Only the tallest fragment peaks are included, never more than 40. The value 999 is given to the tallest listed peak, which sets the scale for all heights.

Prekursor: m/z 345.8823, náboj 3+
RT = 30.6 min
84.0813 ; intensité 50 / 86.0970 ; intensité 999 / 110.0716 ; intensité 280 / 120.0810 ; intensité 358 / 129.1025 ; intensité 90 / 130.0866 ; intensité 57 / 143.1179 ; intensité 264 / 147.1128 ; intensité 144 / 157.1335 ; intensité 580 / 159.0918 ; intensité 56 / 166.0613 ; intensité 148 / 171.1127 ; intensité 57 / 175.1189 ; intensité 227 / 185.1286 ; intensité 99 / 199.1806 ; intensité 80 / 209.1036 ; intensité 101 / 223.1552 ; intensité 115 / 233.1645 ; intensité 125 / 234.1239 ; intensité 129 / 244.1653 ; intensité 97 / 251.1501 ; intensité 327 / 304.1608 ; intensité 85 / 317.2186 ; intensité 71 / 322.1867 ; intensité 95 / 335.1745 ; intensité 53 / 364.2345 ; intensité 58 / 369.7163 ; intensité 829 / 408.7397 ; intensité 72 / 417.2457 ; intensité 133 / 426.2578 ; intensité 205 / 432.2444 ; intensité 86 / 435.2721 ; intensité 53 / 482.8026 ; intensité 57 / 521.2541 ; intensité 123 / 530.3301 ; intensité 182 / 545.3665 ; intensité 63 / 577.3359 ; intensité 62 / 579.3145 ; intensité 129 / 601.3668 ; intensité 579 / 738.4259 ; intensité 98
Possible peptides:
1. ALLHALIER, 99%
Mods: none
Formula: C47H82N14O12
Theoretical neutral mass: 1034.6237 Da
Intensity explained: 69%
Bond coverage: 8 of 8
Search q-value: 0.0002
Source protein: Uncharacterized protein (PSYICH_LOCUS1937, A0A9P0CLC3)
Location: 148-156
Neutral mass: 1034.625 Da
Residues whose order the peaks leave open: none
Explained peaks:
y1	175.1189
y2	304.1608
y3	417.2457
y4	530.3301
y5	601.3668
y6	738.4259
y6^2	369.7163
y7^2	426.2578
y8^2	482.8026
b2	185.1286
b4	435.2721
a2	157.1335
int(HA)	209.1036
int(LH-CO)	223.1552
int(LH)	251.1501
int(LHA)	322.1867
int(LLH)	364.2345
Imm-L/I	86.0970
Imm-H	110.0716

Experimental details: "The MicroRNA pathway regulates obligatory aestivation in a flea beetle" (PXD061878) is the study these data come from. Sampled organism(s): Psylliodes chrysocephalus. Digestion of the proteins employed trypsin. For these measurements the instrument was Q Exactive and fragmentation was done by HCD.